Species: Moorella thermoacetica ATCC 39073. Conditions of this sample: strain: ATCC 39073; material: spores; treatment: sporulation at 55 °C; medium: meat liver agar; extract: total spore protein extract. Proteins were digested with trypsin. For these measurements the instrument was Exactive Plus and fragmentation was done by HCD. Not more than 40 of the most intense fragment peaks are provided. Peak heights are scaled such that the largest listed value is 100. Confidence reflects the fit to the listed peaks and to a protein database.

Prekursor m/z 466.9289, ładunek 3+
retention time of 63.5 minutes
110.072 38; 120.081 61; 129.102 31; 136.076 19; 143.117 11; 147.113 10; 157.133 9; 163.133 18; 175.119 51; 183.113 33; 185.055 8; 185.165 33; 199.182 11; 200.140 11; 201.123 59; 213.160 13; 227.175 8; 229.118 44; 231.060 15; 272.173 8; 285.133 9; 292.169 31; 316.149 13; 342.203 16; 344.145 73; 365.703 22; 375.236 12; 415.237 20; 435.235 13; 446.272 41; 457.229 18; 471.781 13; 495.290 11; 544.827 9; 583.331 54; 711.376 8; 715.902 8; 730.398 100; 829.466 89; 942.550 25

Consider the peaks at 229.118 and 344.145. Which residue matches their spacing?
Gap of 115.027 observed, consistent with residue mass 115.027 for aspartate (D).

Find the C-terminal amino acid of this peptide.
R = arginine.

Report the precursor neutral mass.
With 1.00728 as the proton mass, (m/z − 1.00728) × 3 = 1397.765 Da.

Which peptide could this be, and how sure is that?
  IDDLIVFHALSR: very strong

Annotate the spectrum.
imm. H 110.072; imm. F 120.081; y1 175.119; int IV-CO 185.165; int LI-CO 199.182; a2 201.123; int IV 213.160; int LI 227.175; b2 229.118; int DD 231.060; int FH 285.133; y5++ 292.169; a3 316.149; int DLI 342.203; b3 344.145; y6++ 365.703; y3 375.236; y7++ 415.237; y4 446.272; b4 457.229; y8++ 471.781; y5 583.331; y6 730.398; y7 829.466; y8 942.550